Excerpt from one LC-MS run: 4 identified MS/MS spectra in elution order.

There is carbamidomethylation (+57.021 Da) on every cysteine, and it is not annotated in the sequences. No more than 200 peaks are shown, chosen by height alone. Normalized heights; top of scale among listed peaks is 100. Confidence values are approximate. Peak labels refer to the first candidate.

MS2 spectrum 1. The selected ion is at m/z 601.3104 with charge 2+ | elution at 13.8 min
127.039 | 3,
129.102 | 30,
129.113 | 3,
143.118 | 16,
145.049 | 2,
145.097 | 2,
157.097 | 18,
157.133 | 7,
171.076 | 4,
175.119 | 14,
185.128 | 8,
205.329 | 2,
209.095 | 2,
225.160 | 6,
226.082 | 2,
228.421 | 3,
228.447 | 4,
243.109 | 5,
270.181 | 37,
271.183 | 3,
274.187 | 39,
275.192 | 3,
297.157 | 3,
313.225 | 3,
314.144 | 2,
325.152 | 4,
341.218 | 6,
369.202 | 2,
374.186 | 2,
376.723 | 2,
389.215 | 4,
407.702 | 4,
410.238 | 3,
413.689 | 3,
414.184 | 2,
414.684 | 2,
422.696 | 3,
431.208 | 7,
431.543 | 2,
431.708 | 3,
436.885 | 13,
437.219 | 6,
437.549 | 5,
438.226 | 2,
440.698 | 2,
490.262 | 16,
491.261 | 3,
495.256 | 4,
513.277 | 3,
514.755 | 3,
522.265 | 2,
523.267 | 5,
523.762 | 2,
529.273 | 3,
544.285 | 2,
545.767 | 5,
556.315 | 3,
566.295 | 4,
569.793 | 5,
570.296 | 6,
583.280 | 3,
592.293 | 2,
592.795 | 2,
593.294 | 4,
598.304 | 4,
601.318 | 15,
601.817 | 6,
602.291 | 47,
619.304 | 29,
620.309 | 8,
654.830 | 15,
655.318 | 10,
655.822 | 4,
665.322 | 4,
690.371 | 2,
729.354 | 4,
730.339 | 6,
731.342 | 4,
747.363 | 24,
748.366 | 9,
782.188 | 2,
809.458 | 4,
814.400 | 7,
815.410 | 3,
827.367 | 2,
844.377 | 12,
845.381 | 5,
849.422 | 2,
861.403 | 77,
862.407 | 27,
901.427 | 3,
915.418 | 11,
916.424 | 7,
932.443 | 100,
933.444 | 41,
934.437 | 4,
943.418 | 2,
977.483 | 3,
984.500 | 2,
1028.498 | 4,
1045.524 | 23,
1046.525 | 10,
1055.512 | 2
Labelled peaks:
m/z 175.119: y1
m/z 274.187: y2
m/z 389.215: y3
m/z 490.262: y4
m/z 619.304: y5
m/z 747.363: y6
m/z 374.186: y6 2+
m/z 861.403: y7
m/z 431.208: y7 2+
m/z 932.443: y8
m/z 1045.524: y9
m/z 523.267: y9 2+
m/z 157.097: b2
m/z 270.181: b3
m/z 341.218: b4
m/z 729.354: y6-H2O
m/z 730.339: y6-NH3
m/z 844.377: y7-NH3
m/z 422.696: y7-NH3 2+
m/z 915.418: y8-NH3
m/z 1028.498: y9-NH3
m/z 514.755: y9-NH3 2+
m/z 566.295: b6-NH3
m/z 129.102: a2
m/z 313.225: a4
m/z 157.133: int. IA-CO
m/z 185.128: int. IA
m/z 243.109: int. NQ
m/z 314.144: int. ANQ
m/z 129.113: imm(R)
m/z 271.183: b3 isotope
m/z 275.192: y2 isotope
m/z 431.708: y7 2+ isotope
m/z 491.261: y4 isotope
m/z 620.309: y5 isotope
m/z 731.342: y6-NH3 isotope
m/z 748.366: y6 isotope
m/z 845.381: y7-NH3 isotope
m/z 862.407: y7 isotope
m/z 916.424: y8-NH3 isotope
m/z 933.444: y8 isotope
m/z 1046.525: y9 isotope
Rank 1: GVIANQETDVR, probability 99%
PTMs: none | Chemical formula: C49H84N16O19 | Explained intensity: 68% | Bonds covered: 9 of 10 | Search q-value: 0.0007

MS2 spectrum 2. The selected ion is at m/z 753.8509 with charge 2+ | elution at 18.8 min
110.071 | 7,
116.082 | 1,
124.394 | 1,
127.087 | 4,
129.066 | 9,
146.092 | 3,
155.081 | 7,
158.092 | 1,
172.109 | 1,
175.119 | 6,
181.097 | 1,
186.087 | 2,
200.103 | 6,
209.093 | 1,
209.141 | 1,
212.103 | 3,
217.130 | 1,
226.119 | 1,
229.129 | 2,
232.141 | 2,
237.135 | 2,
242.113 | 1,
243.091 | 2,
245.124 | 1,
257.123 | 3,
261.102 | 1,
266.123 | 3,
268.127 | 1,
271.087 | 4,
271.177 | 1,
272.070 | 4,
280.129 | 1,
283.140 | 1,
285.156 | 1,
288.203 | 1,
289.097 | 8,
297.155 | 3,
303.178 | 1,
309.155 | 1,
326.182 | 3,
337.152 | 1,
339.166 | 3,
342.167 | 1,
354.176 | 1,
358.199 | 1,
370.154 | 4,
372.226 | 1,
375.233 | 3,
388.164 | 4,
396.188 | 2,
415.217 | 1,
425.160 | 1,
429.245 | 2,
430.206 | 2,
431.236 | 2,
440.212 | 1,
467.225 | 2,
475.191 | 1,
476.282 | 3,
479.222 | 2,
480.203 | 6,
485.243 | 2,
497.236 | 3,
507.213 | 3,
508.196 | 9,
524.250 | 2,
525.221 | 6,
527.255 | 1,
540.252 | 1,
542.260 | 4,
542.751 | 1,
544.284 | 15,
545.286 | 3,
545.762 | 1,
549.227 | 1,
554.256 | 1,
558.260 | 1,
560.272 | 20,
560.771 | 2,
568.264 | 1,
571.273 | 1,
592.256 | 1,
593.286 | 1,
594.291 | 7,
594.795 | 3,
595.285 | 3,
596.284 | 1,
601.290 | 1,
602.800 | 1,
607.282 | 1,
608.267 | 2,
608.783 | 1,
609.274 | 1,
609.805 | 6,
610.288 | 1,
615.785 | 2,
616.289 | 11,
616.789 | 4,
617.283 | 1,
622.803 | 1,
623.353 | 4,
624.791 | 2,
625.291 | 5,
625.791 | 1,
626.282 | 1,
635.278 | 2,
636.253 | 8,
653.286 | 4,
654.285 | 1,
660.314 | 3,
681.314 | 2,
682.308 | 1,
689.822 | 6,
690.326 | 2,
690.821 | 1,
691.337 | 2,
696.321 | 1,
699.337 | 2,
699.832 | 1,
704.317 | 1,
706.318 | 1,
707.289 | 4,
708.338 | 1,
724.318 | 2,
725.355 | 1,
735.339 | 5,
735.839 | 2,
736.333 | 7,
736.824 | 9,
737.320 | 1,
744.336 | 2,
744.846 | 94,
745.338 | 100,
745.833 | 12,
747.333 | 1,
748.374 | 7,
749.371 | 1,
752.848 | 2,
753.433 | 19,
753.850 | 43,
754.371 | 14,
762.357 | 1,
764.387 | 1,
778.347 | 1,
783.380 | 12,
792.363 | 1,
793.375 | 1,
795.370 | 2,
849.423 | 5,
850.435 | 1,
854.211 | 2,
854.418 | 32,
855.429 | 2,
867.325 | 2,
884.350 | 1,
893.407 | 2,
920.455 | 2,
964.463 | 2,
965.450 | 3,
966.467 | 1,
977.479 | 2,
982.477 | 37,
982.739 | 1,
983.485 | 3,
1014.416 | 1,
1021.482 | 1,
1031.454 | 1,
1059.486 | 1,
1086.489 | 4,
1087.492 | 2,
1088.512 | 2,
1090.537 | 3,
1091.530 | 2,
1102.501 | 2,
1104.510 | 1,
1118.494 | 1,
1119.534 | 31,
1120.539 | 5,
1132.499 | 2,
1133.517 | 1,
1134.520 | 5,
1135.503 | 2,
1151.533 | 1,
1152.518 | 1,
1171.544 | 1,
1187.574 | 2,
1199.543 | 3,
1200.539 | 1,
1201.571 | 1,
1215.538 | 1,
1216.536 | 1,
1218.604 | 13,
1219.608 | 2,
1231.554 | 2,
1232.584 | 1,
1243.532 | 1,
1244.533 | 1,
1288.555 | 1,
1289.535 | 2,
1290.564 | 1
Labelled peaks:
m/z 175.119: y1
m/z 288.203: y2
m/z 375.233: y3
m/z 476.282: y4
m/z 623.353: y5
m/z 783.380: y6
m/z 854.418: y7
m/z 982.477: y8
m/z 1119.534: y9
m/z 560.272: y9 2+
m/z 1218.604: y10
m/z 609.805: y10 2+
m/z 689.822: y11 2+
m/z 289.097: b2
m/z 388.164: b3
m/z 525.221: b4
m/z 653.286: b5
m/z 724.318: b6
m/z 884.350: b7
m/z 158.092: y1-NH3
m/z 271.177: y2-NH3
m/z 964.463: y8-H2O
m/z 965.450: y8-NH3
m/z 1102.501: y9-NH3
m/z 1201.571: y10-NH3
m/z 601.290: y10-NH3 2+
m/z 681.314: y11-NH3 2+
m/z 271.087: b2-H2O
m/z 272.070: b2-NH3
m/z 370.154: b3-H2O
m/z 507.213: b4-H2O
m/z 508.196: b4-NH3
m/z 635.278: b5-H2O
m/z 636.253: b5-NH3
m/z 707.289: b6-NH3
m/z 867.325: b7-NH3
m/z 261.102: a2
m/z 625.291: a5
m/z 696.321: a6
m/z 744.846: p-H2O 2+
m/z 745.338: p-NH3 2+
m/z 753.850: p 2+
m/z 172.109: int. QA-CO
m/z 200.103: int. QA
m/z 209.141: int. VH-CO
m/z 237.135: int. VH
m/z 266.123: int. HQ
m/z 110.071: imm(H)
m/z 560.771: y9 2+ isotope
m/z 654.285: b5 isotope
m/z 690.326: y11 2+ isotope
m/z 745.833: p-NH3 2+ isotope
m/z 855.429: y7 isotope
m/z 983.485: y8 isotope
m/z 1120.539: y9 isotope
m/z 1219.608: y10 isotope
Rank 1: QCVHQACFTSLR, probability 99%
PTMs: only the fixed ones | Chemical formula: C62H99N21O19S2 | Explained intensity: 62% | Bonds covered: 11 of 11 | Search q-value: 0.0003 | Organism: Rattus norvegicus

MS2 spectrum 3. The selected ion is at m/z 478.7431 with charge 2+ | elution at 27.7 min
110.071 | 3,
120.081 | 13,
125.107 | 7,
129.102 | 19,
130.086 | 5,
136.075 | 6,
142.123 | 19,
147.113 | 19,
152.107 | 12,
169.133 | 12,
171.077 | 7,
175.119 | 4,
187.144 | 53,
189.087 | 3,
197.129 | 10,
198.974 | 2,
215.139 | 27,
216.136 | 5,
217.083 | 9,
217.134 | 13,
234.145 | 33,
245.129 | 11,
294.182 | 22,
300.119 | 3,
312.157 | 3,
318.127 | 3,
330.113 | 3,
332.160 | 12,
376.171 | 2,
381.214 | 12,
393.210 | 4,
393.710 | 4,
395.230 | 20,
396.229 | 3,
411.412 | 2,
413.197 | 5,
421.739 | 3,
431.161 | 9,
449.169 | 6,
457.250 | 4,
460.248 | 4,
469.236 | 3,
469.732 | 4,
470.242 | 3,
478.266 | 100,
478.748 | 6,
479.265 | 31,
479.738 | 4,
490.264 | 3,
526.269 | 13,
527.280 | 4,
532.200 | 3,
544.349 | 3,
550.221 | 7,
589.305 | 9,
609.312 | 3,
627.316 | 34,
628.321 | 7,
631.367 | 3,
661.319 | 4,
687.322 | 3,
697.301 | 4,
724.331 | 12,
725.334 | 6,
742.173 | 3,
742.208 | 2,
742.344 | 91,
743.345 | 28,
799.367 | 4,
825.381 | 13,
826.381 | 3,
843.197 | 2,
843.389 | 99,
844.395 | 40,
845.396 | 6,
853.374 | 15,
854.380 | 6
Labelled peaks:
m/z 147.113: y1
m/z 294.182: y2
m/z 395.230: y3
m/z 526.269: y4
m/z 627.316: y5
m/z 742.344: y6
m/z 843.389: y7
m/z 215.139: b2
m/z 129.102: y1-H2O
m/z 130.086: y1-NH3
m/z 609.312: y5-H2O
m/z 724.331: y6-H2O
m/z 825.381: y7-H2O
m/z 197.129: b2-H2O
m/z 312.157: b3-H2O
m/z 187.144: a2
m/z 469.732: p-H2O 2+
m/z 189.087: int. TD-CO
m/z 217.083: int. TD
m/z 300.119: int. TDT-H2O
m/z 318.127: int. TDT
m/z 449.169: int. TDTM
m/z 120.081: imm(F)
m/z 628.321: y5 isotope
m/z 725.334: y6-H2O isotope
m/z 743.345: y6 isotope
m/z 826.381: y7-H2O isotope
m/z 844.395: y7 isotope
m/z 845.396: y7 2nd isotope
Rank 1: LTDTMTFK, probability 99%
PTMs: none | Chemical formula: C42H69N9O14S | Explained intensity: 57% | Bonds covered: 7 of 7 | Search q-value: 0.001

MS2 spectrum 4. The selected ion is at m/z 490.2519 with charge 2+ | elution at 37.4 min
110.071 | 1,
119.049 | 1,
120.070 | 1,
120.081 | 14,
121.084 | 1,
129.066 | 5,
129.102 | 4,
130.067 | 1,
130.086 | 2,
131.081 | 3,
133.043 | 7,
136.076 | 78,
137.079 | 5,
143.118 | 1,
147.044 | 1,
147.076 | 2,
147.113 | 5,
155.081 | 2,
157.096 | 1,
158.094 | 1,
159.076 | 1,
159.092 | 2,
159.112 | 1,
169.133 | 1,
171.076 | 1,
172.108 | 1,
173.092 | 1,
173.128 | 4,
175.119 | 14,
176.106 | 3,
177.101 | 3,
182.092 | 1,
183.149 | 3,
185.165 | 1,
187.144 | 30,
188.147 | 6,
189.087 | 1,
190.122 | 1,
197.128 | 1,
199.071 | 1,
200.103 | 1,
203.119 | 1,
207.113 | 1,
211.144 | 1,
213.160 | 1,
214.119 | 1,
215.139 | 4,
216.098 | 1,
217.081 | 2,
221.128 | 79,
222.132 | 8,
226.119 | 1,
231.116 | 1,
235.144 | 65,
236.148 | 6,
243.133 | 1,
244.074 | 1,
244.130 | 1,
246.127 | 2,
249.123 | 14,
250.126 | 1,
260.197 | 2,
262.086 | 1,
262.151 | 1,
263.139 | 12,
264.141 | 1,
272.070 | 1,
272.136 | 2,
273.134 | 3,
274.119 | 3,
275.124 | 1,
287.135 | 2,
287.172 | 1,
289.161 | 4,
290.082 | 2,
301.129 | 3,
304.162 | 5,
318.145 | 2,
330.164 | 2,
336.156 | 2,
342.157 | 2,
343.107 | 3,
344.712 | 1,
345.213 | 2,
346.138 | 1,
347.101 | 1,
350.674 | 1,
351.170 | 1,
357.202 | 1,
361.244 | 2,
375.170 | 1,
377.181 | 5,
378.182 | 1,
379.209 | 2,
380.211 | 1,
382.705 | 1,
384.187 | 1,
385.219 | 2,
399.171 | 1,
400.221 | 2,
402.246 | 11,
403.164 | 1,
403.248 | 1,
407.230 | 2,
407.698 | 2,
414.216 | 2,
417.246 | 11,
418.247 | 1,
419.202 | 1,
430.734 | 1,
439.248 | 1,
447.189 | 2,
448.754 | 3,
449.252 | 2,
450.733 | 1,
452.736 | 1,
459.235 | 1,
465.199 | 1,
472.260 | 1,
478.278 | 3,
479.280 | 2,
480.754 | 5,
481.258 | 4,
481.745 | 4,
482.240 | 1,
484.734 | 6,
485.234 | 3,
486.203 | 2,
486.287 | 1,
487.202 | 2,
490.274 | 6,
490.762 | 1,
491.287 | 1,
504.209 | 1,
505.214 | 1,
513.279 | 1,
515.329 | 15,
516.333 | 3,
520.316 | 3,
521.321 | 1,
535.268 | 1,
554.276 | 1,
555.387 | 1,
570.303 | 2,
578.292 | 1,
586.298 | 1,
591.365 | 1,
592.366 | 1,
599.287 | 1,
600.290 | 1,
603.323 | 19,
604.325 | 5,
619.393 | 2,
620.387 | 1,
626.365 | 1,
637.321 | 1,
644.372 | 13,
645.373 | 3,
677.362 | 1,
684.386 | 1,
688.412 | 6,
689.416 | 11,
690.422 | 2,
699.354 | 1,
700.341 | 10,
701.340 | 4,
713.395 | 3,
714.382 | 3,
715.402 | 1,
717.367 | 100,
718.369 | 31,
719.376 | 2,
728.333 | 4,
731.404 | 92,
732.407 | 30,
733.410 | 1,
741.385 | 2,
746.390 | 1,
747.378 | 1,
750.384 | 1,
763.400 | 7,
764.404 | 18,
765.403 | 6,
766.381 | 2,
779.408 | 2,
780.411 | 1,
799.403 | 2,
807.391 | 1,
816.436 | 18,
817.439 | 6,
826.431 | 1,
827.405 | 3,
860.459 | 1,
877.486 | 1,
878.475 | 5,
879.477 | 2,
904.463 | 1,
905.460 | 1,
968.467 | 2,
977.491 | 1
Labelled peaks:
m/z 175.119: y1
m/z 304.162: y2
m/z 417.246: y3
m/z 603.323: y4
m/z 717.367: y5
m/z 816.436: y6
m/z 263.139: b2
m/z 377.181: b3
m/z 158.094: y1-NH3
m/z 287.135: y2-NH3
m/z 400.221: y3-NH3
m/z 586.298: y4-NH3
m/z 699.354: y5-H2O
m/z 700.341: y5-NH3
m/z 350.674: y5-NH3 2+
m/z 799.403: y6-NH3
m/z 235.144: a2
m/z 214.119: int. VN
m/z 215.139: int. IE-CO
m/z 243.133: int. IE
m/z 273.134: int. NW-CO
m/z 301.129: int. NW
m/z 414.216: int. NWI
m/z 513.279: int. VNWI
m/z 136.076: imm(Y)
m/z 159.092: imm(W)
m/z 137.079: imm(Y) isotope
m/z 236.148: a2 isotope
m/z 264.141: b2 isotope
m/z 378.182: b3 isotope
m/z 418.247: y3 isotope
m/z 604.325: y4 isotope
m/z 701.340: y5-NH3 isotope
m/z 718.369: y5 isotope
m/z 719.376: y5 2nd isotope
m/z 817.439: y6 isotope
Rank 1: YVNWIER, probability 99%
PTMs: none | Chemical formula: C46H66N12O12 | Explained intensity: 41% | Bonds covered: 6 of 6 | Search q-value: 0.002 | Organism: Rattus norvegicus
Likely also present: TFSEILNR (2+, m/z 490.27): b2 249.123, y2 289.161, b3 336.156, y3 402.246, b4 465.199, y4 515.329, y5 644.372, y6 731.404, y7 878.475

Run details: Sampled organism(s): Rattus norvegicus. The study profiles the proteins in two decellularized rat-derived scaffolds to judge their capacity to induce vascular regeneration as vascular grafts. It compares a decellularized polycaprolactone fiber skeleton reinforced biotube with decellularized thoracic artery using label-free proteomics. Experimental condition: material: decellularized polycaprolactone fiber reinforced biotube. Digest: trypsin. Peptides were fragmented with HCD and the spectra were recorded on Orbitrap Fusion.